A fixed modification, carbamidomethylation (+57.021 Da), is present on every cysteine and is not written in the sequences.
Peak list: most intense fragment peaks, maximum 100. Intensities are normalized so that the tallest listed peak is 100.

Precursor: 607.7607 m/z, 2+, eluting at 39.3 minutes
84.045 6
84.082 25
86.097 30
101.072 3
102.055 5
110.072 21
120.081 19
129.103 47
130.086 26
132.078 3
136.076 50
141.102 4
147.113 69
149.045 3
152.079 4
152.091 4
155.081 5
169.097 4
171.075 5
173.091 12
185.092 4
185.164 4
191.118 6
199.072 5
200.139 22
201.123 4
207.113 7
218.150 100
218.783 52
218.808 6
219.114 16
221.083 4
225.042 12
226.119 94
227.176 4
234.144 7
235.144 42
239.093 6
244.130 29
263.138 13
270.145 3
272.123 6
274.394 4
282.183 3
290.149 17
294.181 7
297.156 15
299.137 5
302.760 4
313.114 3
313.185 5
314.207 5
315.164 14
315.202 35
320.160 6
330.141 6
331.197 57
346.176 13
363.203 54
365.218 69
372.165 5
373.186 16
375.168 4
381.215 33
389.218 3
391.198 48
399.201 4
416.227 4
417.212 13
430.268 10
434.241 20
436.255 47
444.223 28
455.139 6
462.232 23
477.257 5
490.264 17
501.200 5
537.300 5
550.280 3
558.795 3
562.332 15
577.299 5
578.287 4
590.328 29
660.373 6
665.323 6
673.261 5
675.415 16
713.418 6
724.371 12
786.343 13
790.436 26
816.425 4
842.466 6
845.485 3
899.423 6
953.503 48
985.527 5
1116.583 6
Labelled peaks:
84.045,imm. E-H2O
84.082,imm. K-NH3
102.055,a1
120.081,imm. F
129.103,y1-H2O
130.086,y1-NH3
147.113,y1
199.072,b2-H2O
234.144,y2
313.114,b3-H2O
313.185,y3-H2O
331.197,y3
430.268,y4
577.299,y5
660.373,y6-CH4SO
724.371,y6
First choice: ESNCFM[+15.9949]VPSK
Posterior probability: 0.90
Other candidates: -
PTMs: oxidation on M6
Elemental formula: C50H79N13O18S2
Calculated mass: 1213.5107 Da
Mass error: -3.2 ppm
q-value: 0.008
Looks chimeric with: AYHEGDLLPAK, 2+, precursor 607.31. Ions: y2 218.150, y3 315.202, b3 372.165, b6 673.261, y7 713.418, b7 786.343, y8 842.466, b8 899.423

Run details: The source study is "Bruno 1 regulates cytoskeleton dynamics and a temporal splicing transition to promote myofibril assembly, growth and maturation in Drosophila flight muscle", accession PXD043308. The origin of the sample is Drosophila melanogaster. Sample conditions: material: flight muscle. Proteolytic enzyme: trypsin. Instrument = Q Exactive HF; fragmentation = HCD.